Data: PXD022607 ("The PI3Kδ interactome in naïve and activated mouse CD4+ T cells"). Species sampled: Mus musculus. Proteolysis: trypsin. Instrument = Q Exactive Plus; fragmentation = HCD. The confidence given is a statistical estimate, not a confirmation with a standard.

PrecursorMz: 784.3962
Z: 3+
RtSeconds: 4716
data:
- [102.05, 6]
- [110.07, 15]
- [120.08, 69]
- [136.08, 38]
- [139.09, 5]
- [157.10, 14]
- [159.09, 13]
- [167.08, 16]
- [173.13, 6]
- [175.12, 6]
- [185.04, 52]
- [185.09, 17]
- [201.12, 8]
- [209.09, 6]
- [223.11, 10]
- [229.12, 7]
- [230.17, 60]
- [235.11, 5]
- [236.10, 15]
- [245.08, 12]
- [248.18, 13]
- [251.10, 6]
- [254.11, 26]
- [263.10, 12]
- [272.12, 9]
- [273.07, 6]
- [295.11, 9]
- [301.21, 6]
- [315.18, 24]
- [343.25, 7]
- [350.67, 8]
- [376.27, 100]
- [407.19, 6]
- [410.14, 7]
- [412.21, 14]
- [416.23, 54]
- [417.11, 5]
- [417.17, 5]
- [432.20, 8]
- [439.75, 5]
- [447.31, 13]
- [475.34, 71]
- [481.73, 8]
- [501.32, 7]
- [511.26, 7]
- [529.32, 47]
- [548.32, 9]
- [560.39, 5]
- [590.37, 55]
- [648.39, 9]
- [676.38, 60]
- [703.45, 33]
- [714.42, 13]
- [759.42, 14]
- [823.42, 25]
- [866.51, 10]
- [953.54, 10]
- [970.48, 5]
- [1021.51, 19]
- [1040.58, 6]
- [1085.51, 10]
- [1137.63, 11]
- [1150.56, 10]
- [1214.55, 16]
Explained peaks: y1+ = 376.27, y2+ = 475.34, y3+ = 590.37, y4+ = 703.45, y5+ = 866.51, y6+ = 953.54, y7+ = 1040.58, y8+ = 1137.63, b1+ = 301.21, b2+ = 416.23, b3+ = 529.32, b4+ = 676.38, b5+ = 823.42, b6+ = 970.48, b7+ = 1085.51, b8+ = 1214.55, b5-CH4SO+ = 759.42, b7-CH4SO+ = 1021.51, b8-CH4SO+ = 1150.56, a3+ = 501.32, a4+ = 648.39, internal-PS-CO = 157.10, internal-PS-H2O = 167.08, internal-PS = 185.09, internal-DI-CO = 201.12, internal-SY-CO = 223.11, internal-DI = 229.12, internal-FD-CO = 235.11, internal-DE = 245.08, internal-SY = 251.10, internal-PSS-H2O = 254.11, internal-FD = 263.10, internal-PSS = 272.12, internal-FM[Oxidation] = 295.11, internal-M[Oxidation]FD = 410.14, Imm-E = 102.05, Imm-F = 120.08, Imm-Y = 136.08, tag ion = 230.17
First choice: [TMT6plex]-ADIFM[Oxidation]FDEPSSYLDVK[TMT6plex]
Certainty: 99%
Monoisotopic mass: 2350.1808 Da
Precursor mass error: -6.0 ppm
Bond coverage: 15 of 15
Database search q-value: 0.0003
Protein match: ATP-binding cassette sub-family E member 1 (Abce1, P61222)
Position in protein: 235-250
Residues the ladder does not order: none